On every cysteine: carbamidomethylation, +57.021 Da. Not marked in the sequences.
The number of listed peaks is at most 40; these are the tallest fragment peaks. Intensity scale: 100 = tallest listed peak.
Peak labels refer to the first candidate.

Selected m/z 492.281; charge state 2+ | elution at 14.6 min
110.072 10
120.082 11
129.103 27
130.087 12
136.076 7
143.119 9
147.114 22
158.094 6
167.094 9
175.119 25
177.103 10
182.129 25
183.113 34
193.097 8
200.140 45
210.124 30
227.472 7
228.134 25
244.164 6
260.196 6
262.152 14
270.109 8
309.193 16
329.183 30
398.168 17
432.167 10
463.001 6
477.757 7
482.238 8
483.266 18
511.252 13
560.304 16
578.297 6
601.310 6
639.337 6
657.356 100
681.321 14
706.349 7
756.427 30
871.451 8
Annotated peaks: 147.114 is y1; 260.196 is y2; 560.304 is y5; 657.356 is y6; 329.183 is y6(2+); 756.427 is y7; 228.134 is b2; 129.103 is y1-H2O; 130.087 is y1-NH3; 210.124 is b2-H2O; 309.193 is b3-H2O; 578.297 is b6-H2O; 706.349 is b7-H2O; 200.140 is a2; 270.109 is int(PGD); 398.168 is int(PGDQ); 511.252 is int(PGDQL)
Proposed peptide: QVVPGDQLK
Estimated probability: 0.99
Mods: none | Theoretical neutral mass: 982.5447 Da | Cleavages seen: 5 of 8 | Order not shown by the fragments: Q1-V2, G5-Q7

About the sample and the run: Digested with trypsin. Instrument and fragmentation method: Q Exactive HF, HCD.